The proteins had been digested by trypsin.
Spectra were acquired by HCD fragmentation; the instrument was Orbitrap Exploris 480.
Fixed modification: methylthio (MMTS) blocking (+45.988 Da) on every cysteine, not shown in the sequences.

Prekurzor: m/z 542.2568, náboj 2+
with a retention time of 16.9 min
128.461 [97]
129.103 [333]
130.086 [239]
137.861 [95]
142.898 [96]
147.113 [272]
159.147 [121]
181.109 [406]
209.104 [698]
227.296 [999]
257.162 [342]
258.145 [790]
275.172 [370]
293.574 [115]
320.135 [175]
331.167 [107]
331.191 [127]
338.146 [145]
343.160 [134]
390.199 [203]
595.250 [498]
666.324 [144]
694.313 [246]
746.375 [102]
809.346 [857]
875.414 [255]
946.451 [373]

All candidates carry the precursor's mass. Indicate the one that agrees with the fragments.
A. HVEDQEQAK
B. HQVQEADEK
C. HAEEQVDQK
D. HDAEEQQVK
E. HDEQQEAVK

Choice C, HAEEQVDQK.

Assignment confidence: 0.99
What each peak is: 129.103: y1-18, 130.086: y1-17, 147.113: y1, 181.109: a2, 209.104: b2, 257.162: y2-18, 258.145: y2-17, 275.172: y2, 320.135: b3-18, 338.146: b3, 343.160: QVD internal, 390.199: y3, 595.250: b5, 666.324: a6, 694.313: b6, 746.375: y6, 809.346: b7, 875.414: y7, 946.451: y8